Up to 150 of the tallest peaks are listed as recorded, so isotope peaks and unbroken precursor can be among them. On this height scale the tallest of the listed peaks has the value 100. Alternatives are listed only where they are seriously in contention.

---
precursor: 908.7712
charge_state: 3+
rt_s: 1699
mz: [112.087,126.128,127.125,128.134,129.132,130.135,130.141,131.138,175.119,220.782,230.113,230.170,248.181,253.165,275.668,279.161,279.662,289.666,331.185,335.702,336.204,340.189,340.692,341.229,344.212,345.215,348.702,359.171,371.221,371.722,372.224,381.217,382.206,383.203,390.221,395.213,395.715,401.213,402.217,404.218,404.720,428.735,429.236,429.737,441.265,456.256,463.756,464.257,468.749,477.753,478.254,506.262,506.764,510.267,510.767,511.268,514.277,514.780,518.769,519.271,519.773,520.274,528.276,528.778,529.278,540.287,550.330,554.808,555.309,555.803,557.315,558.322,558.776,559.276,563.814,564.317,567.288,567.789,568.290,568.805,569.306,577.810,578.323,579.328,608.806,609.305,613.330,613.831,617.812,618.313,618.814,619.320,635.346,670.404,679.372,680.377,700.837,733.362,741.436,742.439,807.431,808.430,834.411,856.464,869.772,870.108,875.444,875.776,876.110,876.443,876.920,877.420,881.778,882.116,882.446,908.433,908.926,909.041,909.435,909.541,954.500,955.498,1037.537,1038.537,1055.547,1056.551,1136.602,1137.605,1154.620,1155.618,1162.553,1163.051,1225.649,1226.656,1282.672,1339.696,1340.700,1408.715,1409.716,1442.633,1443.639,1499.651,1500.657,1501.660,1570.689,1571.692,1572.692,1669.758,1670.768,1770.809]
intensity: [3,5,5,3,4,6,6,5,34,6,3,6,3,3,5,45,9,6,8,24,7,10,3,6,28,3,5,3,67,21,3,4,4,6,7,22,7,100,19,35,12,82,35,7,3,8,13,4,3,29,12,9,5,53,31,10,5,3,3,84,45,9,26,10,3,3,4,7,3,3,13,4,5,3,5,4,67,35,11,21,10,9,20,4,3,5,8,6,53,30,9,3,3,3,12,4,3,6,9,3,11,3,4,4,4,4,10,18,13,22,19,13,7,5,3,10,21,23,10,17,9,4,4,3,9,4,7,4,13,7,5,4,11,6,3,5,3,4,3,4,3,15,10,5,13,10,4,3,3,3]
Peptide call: [TMT6plex]-NPHTQFTVAGGC[Trioxidation]TNYDALRPER, 0.85
Mods: a TMT 6/10/11-plex tag on the N-terminus and trioxidation on C12; Elemental formula: C112[13C]4H179N34[15N]O39S; Calculated monoisotopic mass: 2723.2925 Da; Precursor mass error: -0.3 ppm; Matched intensity: 82%; From protein: Periplasmic [NiFe] hydrogenase large subunit (DQK91_07035, A0A6P1ZIP9); Position in protein: 220-241; Taxon: Oceanidesulfovibrio marinus
Peak annotations: 112.09 imm. R-NH3, 126.13 reporter, 127.13 reporter, 128.13 reporter, 129.13 reporter, 130.14 reporter, 130.14 reporter, 131.14 reporter, 175.12 y1, 230.11 internal TQ, 230.17 intact tag, 279.16 y4^2+, 279.66 y4^2+ iso1, 289.67 b3^2+, 331.19 b4-H2O^2+, 335.70 y5^2+, 336.20 y5^2+ iso1, 340.19 b4^2+, 340.69 b4^2+ iso1, 341.23 internal ALR, 344.21 b1, 345.22 b1 iso1, 371.22 y6^2+, 371.72 y6^2+ iso1, 372.22 y6^2+ iso2, 383.20 y3-H2O, 395.21 b5-H2O^2+, 395.72 b5-H2O^2+ iso1, 401.21 y3, 402.22 y3 iso1, 404.22 b5^2+, 404.72 b5^2+ iso1, 428.74 y7^2+, 429.24 y7^2+ iso1, 429.74 y7^2+ iso2, 441.27 b2, 456.26 internal DALR, 468.75 b6-H2O^2+, 477.75 b6^2+, 478.25 b6^2+ iso1, 510.27 y8^2+, 510.77 y8^2+ iso1, 511.27 y8^2+ iso2, 519.27 b7-H2O^2+, 519.77 b7-H2O^2+ iso1, 520.27 b7-H2O^2+ iso2, 528.28 b7^2+, 528.78 b7^2+ iso1, 529.28 b7^2+ iso2, 540.29 y4-NH3, 550.33 a3, 557.32 y4, 558.32 y4 iso1, 558.78 y9-NH3^2+, 559.28 y9-NH3^2+ iso1, 567.29 y9^2+, 567.79 y9^2+ iso1, 568.29 y9^2+ iso2, 568.81 b8-H2O^2+, 569.31 b8-H2O^2+ iso1, 577.81 b8^2+, 578.32 b3, 579.33 b3 iso1, 608.81 y10-H2O^2+, 613.33 b9^2+, 613.83 b9^2+ iso1, 617.81 y10^2+, 618.31 y10^2+ iso1, 618.81 y10^2+ iso2, 619.32 y10^2+ iso3, 670.40 y5, 679.37 b4, 680.38 b4 iso1, 741.44 y6, 742.44 y6 iso1, 807.43 b5, 808.43 b5 iso1, 856.46 y7, 954.50 b6, 955.50 b6 iso1, 1037.54 b7-H2O, 1038.54 b7-H2O iso1, 1055.55 b7, 1056.55 b7 iso1, 1136.60 b8-H2O, 1137.61 b8-H2O iso1, 1154.62 b8, 1155.62 b8 iso1, 1162.55 b19^2+, 1163.05 b19^2+ iso1, 1225.65 b9, 1226.66 b9 iso1, 1282.67 b10, 1339.70 b11, 1340.70 b11 iso1, 1442.63 y12, 1443.64 y12 iso1, 1499.65 y13, 1500.66 y13 iso1, 1501.66 y13 iso2, 1570.69 y14, 1571.69 y14 iso1, 1572.69 y14 iso2, 1669.76 y15, 1670.77 y15 iso1, 1770.81 y16

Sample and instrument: The sample was sourced from Oceanidesulfovibrio marinus. Experimental condition: run type: fraction series; strain: CS1; material: cells. Protein cleavage by trypsin. Spectra were acquired by HCD fragmentation; the instrument was Q Exactive Plus.